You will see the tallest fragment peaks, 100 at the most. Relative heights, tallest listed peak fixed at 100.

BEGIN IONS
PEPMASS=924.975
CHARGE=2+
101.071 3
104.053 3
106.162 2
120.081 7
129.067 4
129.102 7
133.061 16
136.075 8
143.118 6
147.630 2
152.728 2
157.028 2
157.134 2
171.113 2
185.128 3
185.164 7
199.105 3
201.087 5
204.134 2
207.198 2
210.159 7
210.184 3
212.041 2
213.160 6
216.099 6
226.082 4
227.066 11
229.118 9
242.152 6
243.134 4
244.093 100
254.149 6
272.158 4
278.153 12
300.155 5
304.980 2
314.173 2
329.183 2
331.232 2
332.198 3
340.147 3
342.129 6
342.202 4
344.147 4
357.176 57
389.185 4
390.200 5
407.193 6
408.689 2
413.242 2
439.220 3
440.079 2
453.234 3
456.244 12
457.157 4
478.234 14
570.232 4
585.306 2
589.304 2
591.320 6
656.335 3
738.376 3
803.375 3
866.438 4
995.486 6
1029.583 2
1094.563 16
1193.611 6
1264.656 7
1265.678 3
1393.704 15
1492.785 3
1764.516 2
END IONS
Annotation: 244.09 b2, 357.18 b3, 1094.56 y9, 1393.70 y12, 478.23 y4, 456.24 b4, 278.15 y2, 227.07 b2-NH3, 229.12 int VE, 120.08 immonium F, 1264.66 y11, 129.10 y1-H2O, 185.16 int LV-CO, 1193.61 y10, 213.16 int LV, 591.32 y5, 407.19 y3, 242.15 int QL, 995.49 y8, 143.12 int AV-CO, 216.10 a2, 201.09 int EA, 300.16 int VEA, 866.44 y7, 226.08 b2-H2O, 389.19 y3-H2O, 342.20 int LVE, 656.34 b6, 332.20 int FIA, 1492.79 y13, 340.15 b3-NH3, 738.38 y6, 101.07 immonium Q, 104.05 immonium M, 185.13 int IA, 439.22 b4-NH3, 314.17 int IAE, 171.11 int AV, 413.24 int LVEA, 329.18 a3, 157.13 int IA-CO
Candidates, best first:
1. DQLVEAVVEQFIAEMK, 0.50
2. DQIVEAVVEQFIAEMK, 0.50

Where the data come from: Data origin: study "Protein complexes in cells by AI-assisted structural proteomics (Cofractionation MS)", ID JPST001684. This one is from Bacillus subtilis subsp. subtilis str. 168. Proteolytic enzyme: trypsin. Mass spectrometer: Q Exactive.